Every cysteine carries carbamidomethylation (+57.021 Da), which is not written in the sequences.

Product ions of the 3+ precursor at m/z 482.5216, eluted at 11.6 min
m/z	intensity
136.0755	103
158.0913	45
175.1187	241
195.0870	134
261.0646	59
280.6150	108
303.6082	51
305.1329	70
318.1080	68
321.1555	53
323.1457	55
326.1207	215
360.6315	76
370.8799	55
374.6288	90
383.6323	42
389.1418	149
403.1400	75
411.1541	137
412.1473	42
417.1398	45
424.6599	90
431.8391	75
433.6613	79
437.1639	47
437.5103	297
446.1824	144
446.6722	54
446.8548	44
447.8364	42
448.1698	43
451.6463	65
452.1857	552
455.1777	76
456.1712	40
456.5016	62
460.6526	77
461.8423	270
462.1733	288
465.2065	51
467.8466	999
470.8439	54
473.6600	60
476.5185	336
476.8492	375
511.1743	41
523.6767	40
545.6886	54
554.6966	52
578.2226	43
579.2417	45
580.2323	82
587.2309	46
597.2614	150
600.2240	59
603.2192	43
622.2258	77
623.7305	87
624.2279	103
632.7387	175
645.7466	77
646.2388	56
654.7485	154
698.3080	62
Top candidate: unidentified
Measured neutral mass: 1444.543 Da

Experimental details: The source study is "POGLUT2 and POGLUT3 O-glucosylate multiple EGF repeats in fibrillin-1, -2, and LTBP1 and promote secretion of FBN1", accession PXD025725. The biological source of the sample is Homo sapiens. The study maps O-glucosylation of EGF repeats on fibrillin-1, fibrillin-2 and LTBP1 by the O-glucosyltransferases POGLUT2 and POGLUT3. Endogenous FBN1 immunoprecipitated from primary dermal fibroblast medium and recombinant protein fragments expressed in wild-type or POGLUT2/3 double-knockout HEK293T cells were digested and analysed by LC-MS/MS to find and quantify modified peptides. Recorded for this sample: strain: HEK293T; material: recombinant protein purified from conditioned medium; genotype: POGLUT2 and POGLUT3 double knockout; protein: FBN1 C-terminal fragment. The proteins underwent trypsin digestion. Mass spectrometer: Q Exactive. Fragmentation method: HCD.